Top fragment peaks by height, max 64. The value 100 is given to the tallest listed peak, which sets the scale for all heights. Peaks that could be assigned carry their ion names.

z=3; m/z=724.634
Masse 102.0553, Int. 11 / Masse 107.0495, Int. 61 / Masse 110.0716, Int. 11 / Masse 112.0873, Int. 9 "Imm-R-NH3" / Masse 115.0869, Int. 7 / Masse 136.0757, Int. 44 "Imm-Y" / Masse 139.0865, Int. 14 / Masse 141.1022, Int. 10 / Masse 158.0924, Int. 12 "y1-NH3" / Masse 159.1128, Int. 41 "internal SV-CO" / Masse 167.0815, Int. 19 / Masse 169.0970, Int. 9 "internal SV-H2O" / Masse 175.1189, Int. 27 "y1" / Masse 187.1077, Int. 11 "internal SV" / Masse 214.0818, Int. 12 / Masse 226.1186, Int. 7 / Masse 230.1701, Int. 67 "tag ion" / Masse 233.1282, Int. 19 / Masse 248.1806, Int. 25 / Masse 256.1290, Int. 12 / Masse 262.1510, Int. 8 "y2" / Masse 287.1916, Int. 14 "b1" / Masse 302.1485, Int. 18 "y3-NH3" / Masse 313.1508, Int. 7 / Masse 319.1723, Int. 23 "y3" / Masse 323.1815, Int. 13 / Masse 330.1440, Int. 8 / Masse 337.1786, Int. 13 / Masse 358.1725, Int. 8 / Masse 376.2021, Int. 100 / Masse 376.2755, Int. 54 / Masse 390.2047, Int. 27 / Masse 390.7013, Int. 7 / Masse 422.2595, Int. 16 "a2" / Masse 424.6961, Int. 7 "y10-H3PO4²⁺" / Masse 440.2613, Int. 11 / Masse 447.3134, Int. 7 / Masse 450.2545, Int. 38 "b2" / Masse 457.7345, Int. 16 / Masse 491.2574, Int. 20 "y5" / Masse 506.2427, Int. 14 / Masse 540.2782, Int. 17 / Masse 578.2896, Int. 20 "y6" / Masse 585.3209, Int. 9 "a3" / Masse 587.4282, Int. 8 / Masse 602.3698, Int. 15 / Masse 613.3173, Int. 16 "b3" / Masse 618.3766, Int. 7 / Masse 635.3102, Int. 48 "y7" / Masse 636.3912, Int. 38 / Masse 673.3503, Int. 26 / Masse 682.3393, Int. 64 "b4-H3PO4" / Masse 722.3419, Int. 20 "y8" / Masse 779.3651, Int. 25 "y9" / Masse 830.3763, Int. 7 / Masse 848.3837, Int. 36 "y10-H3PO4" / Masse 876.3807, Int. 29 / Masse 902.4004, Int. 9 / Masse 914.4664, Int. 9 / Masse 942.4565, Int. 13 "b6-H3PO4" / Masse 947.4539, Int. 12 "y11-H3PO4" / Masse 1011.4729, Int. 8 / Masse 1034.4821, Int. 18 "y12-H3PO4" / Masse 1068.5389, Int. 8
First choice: (tmt)-GYYS(ph)PYSVS(ph)GSGSTAGSR - almost certain, 98%
Mods: a TMT 6/10/11-plex tag on the N-terminus, phosphorylation on S4 and phosphorylation on S9
Elemental formula: C84[13C]4H133N22[15N]O37P2
Monoisotopic mass: 2170.8813 Da

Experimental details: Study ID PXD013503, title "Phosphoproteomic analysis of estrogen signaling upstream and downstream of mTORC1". The analysed material came from Homo sapiens. Sample details: strain: MCF-7; material: cells; mixed conditions: estrogen; estrogen plus rapamycin. MS instrument: Q Exactive.